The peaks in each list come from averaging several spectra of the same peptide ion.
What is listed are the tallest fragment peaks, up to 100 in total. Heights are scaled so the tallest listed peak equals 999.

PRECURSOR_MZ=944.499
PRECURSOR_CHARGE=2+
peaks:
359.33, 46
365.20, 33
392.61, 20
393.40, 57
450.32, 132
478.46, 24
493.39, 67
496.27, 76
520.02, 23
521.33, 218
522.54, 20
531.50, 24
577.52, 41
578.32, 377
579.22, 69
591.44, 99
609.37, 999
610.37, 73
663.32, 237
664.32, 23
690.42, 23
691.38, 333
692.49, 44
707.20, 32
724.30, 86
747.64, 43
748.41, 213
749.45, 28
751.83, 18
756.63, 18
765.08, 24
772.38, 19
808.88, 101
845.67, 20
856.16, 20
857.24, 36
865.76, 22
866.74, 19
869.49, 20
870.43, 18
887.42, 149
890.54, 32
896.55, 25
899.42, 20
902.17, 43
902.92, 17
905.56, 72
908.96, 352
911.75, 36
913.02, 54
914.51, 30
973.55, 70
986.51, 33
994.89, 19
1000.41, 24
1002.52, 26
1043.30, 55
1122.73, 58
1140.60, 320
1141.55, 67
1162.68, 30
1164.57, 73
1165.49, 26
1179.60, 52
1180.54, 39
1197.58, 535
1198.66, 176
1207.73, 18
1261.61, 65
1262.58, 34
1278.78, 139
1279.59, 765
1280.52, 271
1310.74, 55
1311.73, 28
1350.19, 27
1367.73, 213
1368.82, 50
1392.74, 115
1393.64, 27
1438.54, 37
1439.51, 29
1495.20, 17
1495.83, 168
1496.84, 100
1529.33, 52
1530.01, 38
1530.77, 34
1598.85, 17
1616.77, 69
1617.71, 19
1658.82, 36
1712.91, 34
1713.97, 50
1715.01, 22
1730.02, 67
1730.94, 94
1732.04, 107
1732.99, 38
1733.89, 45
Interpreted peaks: 359.33 y3, 496.27 y4, 609.37 y5, 724.30 y6, 887.42 y7, 986.51 y8, 1140.60 y10, 1197.58 y11, 1310.74 y12, 1367.73 y13, 1495.83 y15, 450.32 b2, 521.33 b3, 578.32 b4, 691.38 b5, 748.41 b6, 1164.57 b10, 1279.59 b11, 1392.74 b12, 1616.77 b14, 808.88 b14^2, 1713.97 b15, 591.44 y5-18, 869.49 y7-18, 1179.60 y11-18, 1261.61 b11-18, 1598.85 b14-18, 365.20 a1, 493.39 a3, 663.32 a5, 973.55 a9, 579.22 b4 M+1, 610.37 y5 M+1, 692.49 b5 M+1, 749.45 b6 M+1, 1141.55 y10 M+1, 1165.49 b10 M+1, 1198.66 y11 M+1, 1262.58 b11-18 M+1, 1280.52 b11 M+1, 1311.73 y12 M+1, 1368.82 y13 M+1, 1393.64 b12 M+1, 1496.84 y15 M+1, 1617.71 b14 M+1, 1715.01 b15 M+1
Top candidate: (tmt)-YGAGIGPGVYDIHSPR
Confidence: 0.99
Formula: C83[13C]4H131N22[15N]O24
Theoretical neutral mass: 1886.9842 Da

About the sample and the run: Species sampled: Zea mays. Spectra were acquired by CID fragmentation. MS2 resolution: low (0.5 m/z tolerance).